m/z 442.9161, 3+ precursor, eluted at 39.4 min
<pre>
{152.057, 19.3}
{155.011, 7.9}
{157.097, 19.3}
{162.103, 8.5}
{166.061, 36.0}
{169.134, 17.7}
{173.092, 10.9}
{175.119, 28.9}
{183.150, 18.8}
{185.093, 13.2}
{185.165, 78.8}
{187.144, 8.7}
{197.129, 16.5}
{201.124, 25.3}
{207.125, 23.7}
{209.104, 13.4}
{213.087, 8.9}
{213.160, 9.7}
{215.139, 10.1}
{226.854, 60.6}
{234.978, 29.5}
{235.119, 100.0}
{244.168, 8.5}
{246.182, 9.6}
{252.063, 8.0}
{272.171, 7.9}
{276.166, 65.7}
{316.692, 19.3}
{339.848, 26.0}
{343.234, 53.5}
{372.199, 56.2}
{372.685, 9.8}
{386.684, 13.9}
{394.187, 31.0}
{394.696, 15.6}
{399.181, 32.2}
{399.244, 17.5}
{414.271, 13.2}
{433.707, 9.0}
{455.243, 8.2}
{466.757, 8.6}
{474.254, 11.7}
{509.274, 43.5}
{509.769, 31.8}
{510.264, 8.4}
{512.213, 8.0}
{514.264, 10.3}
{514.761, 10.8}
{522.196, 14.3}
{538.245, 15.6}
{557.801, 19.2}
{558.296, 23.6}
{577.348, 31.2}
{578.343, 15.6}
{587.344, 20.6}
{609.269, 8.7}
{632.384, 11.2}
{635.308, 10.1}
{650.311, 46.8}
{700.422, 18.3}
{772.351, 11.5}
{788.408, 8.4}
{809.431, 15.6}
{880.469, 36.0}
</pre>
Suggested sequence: LVPHATMPHPVK (prob. 0.99)
Modified residues: none; Molecular formula: C61H99N17O14S; Matched intensity: 28%; Protein match: Ribosomal RNA small subunit methyltransferase A (rsmA, Q8XA14); Location: 194-205; Taxon: Escherichia coli; Observed mass: 1325.726 Da
What each peak is: 185.165 = a2, 213.160 = b2, 246.182 = y2, 339.848 = y9+++, 343.234 = y3, 372.199 = y10+++, 509.274 = y9++, 538.245 = int(PHATM), 557.801 = y10++, 577.348 = y5, 809.431 = y7, 880.469 = y8

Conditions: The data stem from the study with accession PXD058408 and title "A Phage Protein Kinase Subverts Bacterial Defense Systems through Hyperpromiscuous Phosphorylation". Sample source (organism): Escherichia coli. Recorded for this sample: material: cells. Protein digestion was performed with trypsin. Note that fragmentation was by HCD.